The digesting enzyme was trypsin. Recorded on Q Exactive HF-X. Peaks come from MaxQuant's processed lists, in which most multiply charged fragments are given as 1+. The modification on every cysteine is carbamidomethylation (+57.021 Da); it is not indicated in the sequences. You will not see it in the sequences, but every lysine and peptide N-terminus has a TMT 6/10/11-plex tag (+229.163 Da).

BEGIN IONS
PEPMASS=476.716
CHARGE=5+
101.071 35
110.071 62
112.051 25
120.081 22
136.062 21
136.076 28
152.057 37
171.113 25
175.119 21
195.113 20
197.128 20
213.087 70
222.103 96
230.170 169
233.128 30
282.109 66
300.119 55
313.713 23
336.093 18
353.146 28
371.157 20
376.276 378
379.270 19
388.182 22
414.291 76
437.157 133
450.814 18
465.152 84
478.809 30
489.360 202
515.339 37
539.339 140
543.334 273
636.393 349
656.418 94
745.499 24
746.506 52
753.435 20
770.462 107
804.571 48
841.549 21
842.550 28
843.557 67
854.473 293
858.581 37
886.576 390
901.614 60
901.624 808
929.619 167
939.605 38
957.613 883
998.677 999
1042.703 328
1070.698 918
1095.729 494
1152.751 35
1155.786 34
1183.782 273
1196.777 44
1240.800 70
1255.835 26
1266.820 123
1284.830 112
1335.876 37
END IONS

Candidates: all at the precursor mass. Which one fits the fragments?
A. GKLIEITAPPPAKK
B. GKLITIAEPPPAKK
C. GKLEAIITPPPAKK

C, that is, GKLEAIITPPPAKK.

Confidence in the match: 99%
What each peak is: 998.677 is y5, 1070.698 is b6, 957.613 is b5, 901.624 is y4, 1095.729 is y6, 886.576 is b4, 376.276 is y1, 1042.703 is a6, 1183.782 is b7, 230.170 is tag ion, 929.619 is a5, 1266.820 is b8-H2O, 1284.830 is b8, 804.571 is y3, 1196.777 is y7, 939.605 is b5-H2O, 858.581 is a4, 1155.786 is a7, 195.113 is internal-PP, 379.270 is b3^2+